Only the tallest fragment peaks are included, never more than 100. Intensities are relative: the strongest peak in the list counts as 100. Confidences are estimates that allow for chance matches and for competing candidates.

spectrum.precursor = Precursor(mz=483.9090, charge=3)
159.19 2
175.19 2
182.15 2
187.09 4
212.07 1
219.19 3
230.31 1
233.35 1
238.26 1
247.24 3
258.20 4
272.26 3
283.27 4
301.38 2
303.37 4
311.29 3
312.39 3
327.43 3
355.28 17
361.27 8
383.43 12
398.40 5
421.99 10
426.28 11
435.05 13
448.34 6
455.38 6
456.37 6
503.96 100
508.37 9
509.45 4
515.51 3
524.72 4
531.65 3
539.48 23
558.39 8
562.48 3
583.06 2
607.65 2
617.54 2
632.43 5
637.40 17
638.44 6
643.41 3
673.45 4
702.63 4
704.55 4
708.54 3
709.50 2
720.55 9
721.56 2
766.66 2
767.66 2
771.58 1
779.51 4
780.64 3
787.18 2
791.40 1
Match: EGWAPASYID[+57.0215]KR
Match confidence: 60%
Also possible: EGWAPASYIDK[+57.0215]R (prob. 10%)
Positional isomers that this scan does not fully resolve.
Interpreted peaks (first sequence):
y8(2+): 503.96
y9(2+): 539.48
b3-H2O: 355.28
y11-H2O(3+): 435.05
b4-H2O: 426.28
y10(3+): 421.99
y7(2+): 455.38
y10(2+): 632.43
b2: 187.09

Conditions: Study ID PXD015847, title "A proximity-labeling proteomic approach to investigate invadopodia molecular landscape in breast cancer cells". Species of origin: Homo sapiens. Sample conditions: strain: MDA-MB-231; material: cells; extract: avidin pulldown of biotinylated proteins. The peptides come from proteins digested with trypsin. MS instrument: LTQ Orbitrap Velos. Fragment tolerance: 0.5 m/z.